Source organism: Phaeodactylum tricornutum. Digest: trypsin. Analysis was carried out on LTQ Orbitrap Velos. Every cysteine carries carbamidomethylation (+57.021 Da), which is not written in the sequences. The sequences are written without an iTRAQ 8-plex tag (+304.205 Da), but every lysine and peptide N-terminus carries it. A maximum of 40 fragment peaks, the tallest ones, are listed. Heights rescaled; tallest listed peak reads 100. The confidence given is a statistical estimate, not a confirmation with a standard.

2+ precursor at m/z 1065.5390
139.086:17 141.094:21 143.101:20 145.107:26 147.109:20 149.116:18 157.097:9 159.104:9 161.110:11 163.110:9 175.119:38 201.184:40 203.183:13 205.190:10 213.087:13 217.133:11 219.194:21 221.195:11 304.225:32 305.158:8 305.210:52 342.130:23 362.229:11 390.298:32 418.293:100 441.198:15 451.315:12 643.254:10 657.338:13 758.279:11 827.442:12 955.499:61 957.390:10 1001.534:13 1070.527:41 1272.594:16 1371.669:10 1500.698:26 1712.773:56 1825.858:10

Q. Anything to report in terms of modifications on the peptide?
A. The answer is no.

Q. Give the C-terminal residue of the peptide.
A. Arginine, written R.

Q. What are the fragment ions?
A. y1 (175.119); y5 (657.338); y7 (827.442); y8 (955.499); y9 (1070.527); y11 (1272.594); y12 (1371.669); y13 (1500.698); y15 (1712.773); b1 (418.293); y2-NH3 (305.158); a1 (390.298); internal PD (213.087); internal PDE (342.130); internal PDEV (441.198); internal PDEVSD (643.254)

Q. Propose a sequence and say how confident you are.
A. IPDEVSDDQAVATYFR
Estimated probability: 99%
Next best: nothing close